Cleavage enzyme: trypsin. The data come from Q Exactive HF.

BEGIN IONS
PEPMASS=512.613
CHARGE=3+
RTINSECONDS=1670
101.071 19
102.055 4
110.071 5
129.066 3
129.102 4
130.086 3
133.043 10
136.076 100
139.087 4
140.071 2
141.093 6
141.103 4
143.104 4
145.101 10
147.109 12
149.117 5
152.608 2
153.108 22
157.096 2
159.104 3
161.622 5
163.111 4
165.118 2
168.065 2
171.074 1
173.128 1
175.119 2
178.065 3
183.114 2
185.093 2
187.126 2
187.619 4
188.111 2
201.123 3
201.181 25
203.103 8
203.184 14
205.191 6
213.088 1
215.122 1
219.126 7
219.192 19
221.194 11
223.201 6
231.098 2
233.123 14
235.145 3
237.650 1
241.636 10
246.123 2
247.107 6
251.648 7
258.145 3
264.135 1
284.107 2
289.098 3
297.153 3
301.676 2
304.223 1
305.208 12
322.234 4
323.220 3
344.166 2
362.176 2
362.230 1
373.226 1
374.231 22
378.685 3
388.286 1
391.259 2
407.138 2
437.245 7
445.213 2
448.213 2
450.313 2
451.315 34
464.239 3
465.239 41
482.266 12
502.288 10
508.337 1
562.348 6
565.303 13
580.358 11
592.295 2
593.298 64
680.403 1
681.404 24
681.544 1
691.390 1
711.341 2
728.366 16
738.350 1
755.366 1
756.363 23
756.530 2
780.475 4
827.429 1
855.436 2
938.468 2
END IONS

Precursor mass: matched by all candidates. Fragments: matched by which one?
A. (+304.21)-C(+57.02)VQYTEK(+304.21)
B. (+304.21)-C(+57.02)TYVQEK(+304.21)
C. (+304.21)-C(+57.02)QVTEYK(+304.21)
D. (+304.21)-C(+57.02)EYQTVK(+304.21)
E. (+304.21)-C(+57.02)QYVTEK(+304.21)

Choice E, (+304.21)-C(+57.02)QYVTEK(+304.21).

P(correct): 0.99
Matched peaks: immonium Q (101.071), immonium E (102.055), immonium C(cam) (133.043), immonium Y (136.076), internal VT-CO (173.128), internal VT-H2O (183.114), internal VT (201.123), internal TE-CO (203.103), internal TE (231.098), cleaved tag (305.208), a1+ (437.245), y1+ (451.315), b1+ (465.239), y2-H2O+ (562.348), a2+ (565.303), y2+ (580.358), b2+ (593.298), y3+ (681.404), a3+ (728.366), b3-H2O+ (738.350), b3+ (756.363), y4+ (780.475), a4+ (827.429), b4+ (855.436), b5-H2O+ (938.468)